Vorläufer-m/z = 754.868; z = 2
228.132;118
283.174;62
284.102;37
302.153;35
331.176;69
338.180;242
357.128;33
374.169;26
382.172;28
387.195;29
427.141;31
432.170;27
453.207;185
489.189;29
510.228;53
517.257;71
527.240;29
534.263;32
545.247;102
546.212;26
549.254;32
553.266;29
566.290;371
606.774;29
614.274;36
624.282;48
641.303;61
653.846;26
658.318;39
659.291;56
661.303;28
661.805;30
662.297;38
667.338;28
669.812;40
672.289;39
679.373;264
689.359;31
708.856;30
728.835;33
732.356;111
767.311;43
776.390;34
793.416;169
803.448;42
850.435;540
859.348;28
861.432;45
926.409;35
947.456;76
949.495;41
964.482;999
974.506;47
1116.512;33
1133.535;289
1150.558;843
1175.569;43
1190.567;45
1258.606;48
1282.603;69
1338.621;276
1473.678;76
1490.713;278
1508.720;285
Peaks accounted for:
  964.482 y8
  1150.558 y9
  850.435 y7
  566.290 y4
  1133.535 y9-NH3
  1508.720 p
  1338.621 y11
  679.373 y5
  338.180 y2
  453.207 y3
  793.416 y6
  228.132 b3
  545.247 b5
  947.456 y8-NH3
  517.257 a5
  641.303 y10(2+)
  659.291 b6
  669.812 y11(2+)
  302.153 internal-IGM
  926.409 b9-NH3
  776.390 y6-NH3
  661.805 y11-NH3(2+) isotope
  489.189 internal-GMWN
  527.240 b5-H2O
  661.303 y11-NH3(2+)
  432.170 internal-MWN
Leading candidate: GIGMWNGNILDYR (confidence 99%)
Chemical formula: C67H101N19O19S
Explained intensity: 74%
Backbone bonds with an ion: 10 of 12
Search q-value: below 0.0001
Residues the ladder does not order: G1-I2, Y12-R13

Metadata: Digested with trypsin. Measurements were performed with timsTOF Pro as the instrument.